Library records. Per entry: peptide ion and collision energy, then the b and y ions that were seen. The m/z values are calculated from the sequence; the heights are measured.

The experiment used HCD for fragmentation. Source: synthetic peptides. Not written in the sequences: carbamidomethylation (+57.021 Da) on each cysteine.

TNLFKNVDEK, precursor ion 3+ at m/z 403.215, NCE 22
147.1128;13 <y1>
216.0979;45 <b2>
245.6290;5 <y4++>
276.1554;37 <y2>
302.6505;2 <y5++>
329.1819;9 <b3>
359.6978;2 <b6++>
366.6980;14 <y6++>
391.1823;25 <y3>
440.2322;52 <y7++>
466.7455;3 <b8++>
476.2504;2 <b4>
490.2508;10 <y4>
496.7742;100 <y8++>
553.7957;61 <y9++>
604.2937;26 <y5>
718.3882;7 <b6>
732.3887;13 <y6>
879.4570;8 <y7>

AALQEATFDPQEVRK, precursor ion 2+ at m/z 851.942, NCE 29
143.0815;3 <b2>
147.1128;1 <y1>
256.1656;10 <b3>
303.2139;6 <y2>
384.2242;7 <b4>
402.2823;7 <y3>
509.7694;1 <y8++>
513.2667;10 <b5>
531.3250;3 <y4>
584.3038;6 <b6>
595.8118;2 <y10++>
659.3835;1 <y5>
660.3331;3 <y11++>
685.3515;3 <b7>
724.3624;9 <y12++>
756.4363;100 <y6>
778.8888;1 <b14++>
780.9045;10 <y13++>
816.4230;2 <y14++>
832.4199;2 <b8>
871.4632;16 <y7>
947.4469;5 <b9>
1018.5316;16 <y8>
1044.4996;1 <b10>
1119.5793;26 <y9>
1190.6165;28 <y10>
1319.6591;23 <y11>
1447.7175;5 <y12>
1560.8016;1 <y13>

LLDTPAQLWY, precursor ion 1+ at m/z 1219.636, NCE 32
182.0812;2 <y1>
227.1754;61 <b2>
342.2024;60 <b3>
368.1605;47 <y2>
443.2500;100 <b4>
481.2445;6 <y3>
540.3028;14 <b5>
611.3399;30 <b6>
680.3402;2 <y5>
739.3985;77 <b7>
777.3930;41 <y6>
852.4825;42 <b8>
878.4407;4 <y7>
1038.5619;8 <b9>

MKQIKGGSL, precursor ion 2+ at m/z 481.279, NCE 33
132.1019;16 <y1>
219.1339;14 <y2>
260.1427;43 <b2>
276.1554;1 <y3>
333.1768;3 <y4>
351.7109;1 <y7++>
372.2153;1 <b7++>
388.2013;41 <b3>
415.7584;65 <y8++>
461.2718;100 <y5>
501.2854;10 <b4>
574.3559;73 <y6>
629.3803;3 <b5>
686.4018;24 <b6>
702.4145;87 <y7>
743.4233;2 <b7>
830.5094;36 <y8>

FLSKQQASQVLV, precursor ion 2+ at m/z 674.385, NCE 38
118.0863;12 <y1>
231.1703;100 <y2>
261.1598;98 <b2>
348.1918;13 <b3>
366.7056;14 <b6++>
402.2242;27 <b7++>
445.7402;15 <b8++>
476.2867;8 <b4>
604.3453;42 <b5>
732.4039;33 <b6>
803.4410;45 <b7>
890.4730;42 <b8>
1018.5316;54 <b9>
1117.6000;14 <b10>

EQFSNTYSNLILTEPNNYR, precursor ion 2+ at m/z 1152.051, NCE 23
175.1190;5 <y1>
258.1085;4 <b2>
338.1823;4 <y2>
405.1768;4 <b3>
452.2252;2 <y3>
492.2089;2 <b4>
566.2681;1 <y4>
606.2518;2 <b5>
663.3209;100 <y5>
707.2995;5 <b6>
792.3635;53 <y6>
870.3629;6 <b7>
893.4112;58 <y7>
949.9658;2 <y16++>
957.3948;3 <b8>
1006.4952;88 <y8>
1023.5000;9 <y17++>
1071.4377;3 <b9>
1087.5293;1 <y18++>
1119.5793;25 <y9>
1184.5219;13 <b10>
1232.6633;7 <y10>
1297.6060;21 <b11>
1346.7063;6 <y11>
1410.6899;9 <b12>
1433.7383;14 <y12>
1511.7377;6 <b13>
1596.8016;4 <y13>
1640.7803;5 <b14>
1697.8494;2 <y14>
1898.9243;1 <y16>

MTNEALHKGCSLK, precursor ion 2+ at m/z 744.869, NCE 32
147.1128;36 <y1>
233.0954;30 <b2>
260.1969;16 <y2>
347.1384;18 <b3>
347.2289;17 <y3>
415.2211;6 <y7++>
476.1810;24 <b4>
547.2181;20 <b5>
564.2810;80 <y5>
571.8030;13 <y10++>
615.2737;9 <b11++>
628.8244;48 <y11++>
660.3021;9 <b6>
671.8157;7 <b12++>
679.3483;49 <y12++>
692.3760;59 <y6>
797.3610;18 <b7>
829.4349;100 <y7>
925.4560;23 <b8>
942.5189;55 <y8>
1013.5561;53 <y9>
1142.5986;17 <y10>
1256.6416;22 <y11>
1342.6243;7 <b12>
1357.6892;10 <y12>

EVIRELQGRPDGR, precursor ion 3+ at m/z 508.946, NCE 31
175.1190;15 <y1>
222.6137;3 <y4++>
229.1183;5 <b2>
232.1404;56 <y2>
329.1750;3 <y6++>
393.2043;2 <y7++>
444.2201;14 <y4>
449.7463;12 <y8++>
498.3035;2 <b4>
514.2676;8 <y9++>
541.3093;12 <b9++>
592.3182;1 <y10++>
627.3461;6 <b5>
647.3491;100 <b11++>
675.8599;4 <b12++>
740.4301;2 <b6>
925.5101;1 <b8>